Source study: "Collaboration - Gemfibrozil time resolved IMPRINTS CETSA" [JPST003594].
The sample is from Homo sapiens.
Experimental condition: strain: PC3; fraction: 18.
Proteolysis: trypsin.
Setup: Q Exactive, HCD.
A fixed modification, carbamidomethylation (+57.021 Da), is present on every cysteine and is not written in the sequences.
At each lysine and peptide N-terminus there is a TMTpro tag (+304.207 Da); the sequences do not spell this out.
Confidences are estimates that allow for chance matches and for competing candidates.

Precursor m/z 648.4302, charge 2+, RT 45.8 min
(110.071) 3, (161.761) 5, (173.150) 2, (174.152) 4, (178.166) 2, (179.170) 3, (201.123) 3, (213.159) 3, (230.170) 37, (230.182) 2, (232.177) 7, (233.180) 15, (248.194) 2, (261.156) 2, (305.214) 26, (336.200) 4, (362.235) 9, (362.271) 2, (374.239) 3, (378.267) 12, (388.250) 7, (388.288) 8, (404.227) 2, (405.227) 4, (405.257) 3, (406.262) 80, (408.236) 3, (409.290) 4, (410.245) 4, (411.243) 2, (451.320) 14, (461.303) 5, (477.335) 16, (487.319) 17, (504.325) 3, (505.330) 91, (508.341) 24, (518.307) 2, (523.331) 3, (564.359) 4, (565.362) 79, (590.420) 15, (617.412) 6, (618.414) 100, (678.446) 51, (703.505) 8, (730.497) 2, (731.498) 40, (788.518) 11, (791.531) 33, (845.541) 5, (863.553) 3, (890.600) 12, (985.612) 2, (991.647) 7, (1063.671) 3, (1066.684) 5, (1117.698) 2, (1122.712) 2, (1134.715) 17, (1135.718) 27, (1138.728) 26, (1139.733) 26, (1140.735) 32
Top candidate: TVIIGGK (95%)
Mods: only the fixed ones
Formula: C47[13C]14H108N10[15N]4O15
Calculated monoisotopic mass: 1294.8470 Da
Explained intensity: 67%
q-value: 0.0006
Residues whose order the peaks leave open: none
Interpreted peaks:
(110.071) 3 "unknown", (161.761) 5 "unknown", (173.150) 2 "unknown", (174.152) 4 "unknown", (178.166) 2 "unknown", (179.170) 3 "unknown", (201.123) 3 "unknown", (213.159) 3 "int VI", (230.170) 37 "unknown", (230.182) 2 "unknown", (232.177) 7 "unknown", (233.180) 15 "unknown", (248.194) 2 "unknown", (261.156) 2 "unknown", (305.214) 26 "cleaved tag", (336.200) 4 "unknown", (362.235) 9 "unknown", (362.271) 2 "unknown", (374.239) 3 "unknown", (378.267) 12 "a1", (388.250) 7 "unknown", (388.288) 8 "unknown", (404.227) 2 "unknown", (405.227) 4 "unknown", (405.257) 3 "unknown", (406.262) 80 "b1", (408.236) 3 "unknown", (409.290) 4 "unknown", (410.245) 4 "unknown", (411.243) 2 "unknown", (451.320) 14 "y1", (461.303) 5 "unknown", (477.335) 16 "a2", (487.319) 17 "b2-18", (504.325) 3 "unknown", (505.330) 91 "b2", (508.341) 24 "y2", (518.307) 2 "unknown", (523.331) 3 "unknown", (564.359) 4 "unknown", (565.362) 79 "y3", (590.420) 15 "a3", (617.412) 6 "unknown", (618.414) 100 "b3", (678.446) 51 "y4", (703.505) 8 "a4", (730.497) 2 "unknown", (731.498) 40 "b4", (788.518) 11 "b5", (791.531) 33 "y5", (845.541) 5 "b6", (863.553) 3 "unknown", (890.600) 12 "y6", (985.612) 2 "unknown", (991.647) 7 "unknown", (1063.671) 3 "unknown", (1066.684) 5 "unknown", (1117.698) 2 "unknown", (1122.712) 2 "unknown", (1134.715) 17 "unknown", (1135.718) 27 "unknown", (1138.728) 26 "unknown", (1139.733) 26 "unknown", (1140.735) 32 "unknown"